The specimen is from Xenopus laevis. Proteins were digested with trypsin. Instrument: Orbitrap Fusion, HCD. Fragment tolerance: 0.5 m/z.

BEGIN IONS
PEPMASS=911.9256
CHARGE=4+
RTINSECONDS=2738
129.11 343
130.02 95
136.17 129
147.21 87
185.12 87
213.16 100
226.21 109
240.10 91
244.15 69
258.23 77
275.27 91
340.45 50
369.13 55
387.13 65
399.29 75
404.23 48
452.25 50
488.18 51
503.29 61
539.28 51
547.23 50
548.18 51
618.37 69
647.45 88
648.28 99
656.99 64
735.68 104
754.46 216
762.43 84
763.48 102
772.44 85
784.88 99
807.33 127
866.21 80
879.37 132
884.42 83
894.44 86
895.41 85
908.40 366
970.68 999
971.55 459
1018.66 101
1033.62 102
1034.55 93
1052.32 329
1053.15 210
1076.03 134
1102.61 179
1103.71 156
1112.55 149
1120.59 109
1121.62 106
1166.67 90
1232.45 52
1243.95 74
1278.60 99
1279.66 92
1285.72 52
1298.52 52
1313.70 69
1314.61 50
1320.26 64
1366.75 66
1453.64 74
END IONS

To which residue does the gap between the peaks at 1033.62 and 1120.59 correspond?
The distance between the peaks is 86.97, which fits the residue mass of serine (S), 87.03.

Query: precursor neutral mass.
3643.673 Da = 4 × (m/z − 1.00728).

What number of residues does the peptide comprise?
Peptide length = 33 residues.

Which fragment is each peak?
147.21 is y1; 275.27 is y2; 503.29 is y4; 618.37 is y5; 1033.62 is y9; 1120.59 is y10; 1278.60 is y12; 970.68 is y19(2+); 647.45 is y19(3+); 1052.32 is y20(2+); 735.68 is y21(3+); 1166.67 is y22(2+); 884.42 is b7; 1112.55 is b9; 1313.70 is b11; 129.11 is y1-18; 240.10 is b2-18; 387.13 is b3-18; 1102.61 is y21(2+) or y10-18; 136.17 is imm Y; 1279.66 is y12 13C; 1314.61 is b11 13C

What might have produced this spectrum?
EQFQHVDLDSNQTYPSTTTSSSASSTNIDDLKK
Match confidence: 0.99

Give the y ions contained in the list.
y1, y2, y4, y5, y9, y10, y12, y19, y20, y21 and y22.

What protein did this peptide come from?
Cytoskeleton-associated protein 5-A isoform X1 (ckap5.L, A0A8J1MU74), residues 2031 to 2063; it is shared, with other genes numbering 2.

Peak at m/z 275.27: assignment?
For m/z 275.27, the assignment is y2: the last 2 residues (KK), charge 1+.

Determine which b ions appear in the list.
b7, b9 and b11.